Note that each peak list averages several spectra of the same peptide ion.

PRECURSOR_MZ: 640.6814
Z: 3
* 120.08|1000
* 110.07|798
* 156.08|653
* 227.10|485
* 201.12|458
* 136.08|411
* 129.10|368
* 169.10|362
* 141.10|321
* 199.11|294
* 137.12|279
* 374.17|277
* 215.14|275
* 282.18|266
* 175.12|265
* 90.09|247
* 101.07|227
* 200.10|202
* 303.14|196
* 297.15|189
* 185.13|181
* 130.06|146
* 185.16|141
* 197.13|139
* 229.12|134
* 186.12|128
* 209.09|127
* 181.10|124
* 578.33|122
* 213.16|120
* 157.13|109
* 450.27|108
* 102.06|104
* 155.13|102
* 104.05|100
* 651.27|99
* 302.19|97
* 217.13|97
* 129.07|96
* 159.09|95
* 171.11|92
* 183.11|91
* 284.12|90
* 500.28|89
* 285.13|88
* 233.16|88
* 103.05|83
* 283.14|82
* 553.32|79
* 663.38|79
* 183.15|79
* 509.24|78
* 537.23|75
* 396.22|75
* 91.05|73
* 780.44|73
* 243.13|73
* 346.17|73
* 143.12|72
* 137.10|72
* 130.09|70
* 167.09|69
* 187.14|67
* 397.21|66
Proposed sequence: DIAQLLGKDADNLLQHR [probable, 90%]
Modifications: none; Elemental formula: C82H138N26O27; Calculated monoisotopic mass: 1919.0225 Da; Residues whose order the peaks leave open: D1-I2, A3-D11, N12-L13, L14-H16
Annotation: 101.07 = imm Q, 110.07 = imm H, 175.12 = y1+, 201.12 = a2+, 229.12 = b2+, 553.32 = y4+, 780.44 = y6+

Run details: In terms of species, the sample is from Escherichia coli. How were the ions fragmented? By HCD.